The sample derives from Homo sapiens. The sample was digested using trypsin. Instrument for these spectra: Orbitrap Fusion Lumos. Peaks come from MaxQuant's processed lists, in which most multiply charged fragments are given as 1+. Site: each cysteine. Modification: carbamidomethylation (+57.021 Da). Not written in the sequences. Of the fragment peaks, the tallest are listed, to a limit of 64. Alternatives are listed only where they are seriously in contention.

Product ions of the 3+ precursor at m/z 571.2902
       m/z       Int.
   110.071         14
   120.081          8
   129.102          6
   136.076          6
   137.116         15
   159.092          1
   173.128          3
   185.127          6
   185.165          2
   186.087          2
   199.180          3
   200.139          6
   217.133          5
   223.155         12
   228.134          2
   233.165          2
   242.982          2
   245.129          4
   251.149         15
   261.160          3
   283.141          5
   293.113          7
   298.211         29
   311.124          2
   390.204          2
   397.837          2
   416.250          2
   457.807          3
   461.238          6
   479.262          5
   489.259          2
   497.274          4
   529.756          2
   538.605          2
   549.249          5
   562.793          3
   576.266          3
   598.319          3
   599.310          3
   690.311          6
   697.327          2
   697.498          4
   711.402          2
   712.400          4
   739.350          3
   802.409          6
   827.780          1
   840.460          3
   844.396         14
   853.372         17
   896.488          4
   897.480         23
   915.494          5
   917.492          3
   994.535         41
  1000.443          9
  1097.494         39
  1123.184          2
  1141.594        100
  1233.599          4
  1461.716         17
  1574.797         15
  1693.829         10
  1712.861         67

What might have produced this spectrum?
1. HLLDK[+8.0142]PFYNDFER[+10.0083], probability 99%

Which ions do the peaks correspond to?
immonium H at 110.071, immonium F at 120.081, immonium Y at 136.076, y1 at 185.127, a2 at 223.155, b2 at 251.149, y3 at 461.238, b4 at 479.262, y8(2+) at 549.249, y4 at 576.266, y5 at 690.311, y6 at 853.372, y7 at 1000.443, y8 at 1097.494, y9 at 1233.599, y11 at 1461.716, y12 at 1574.797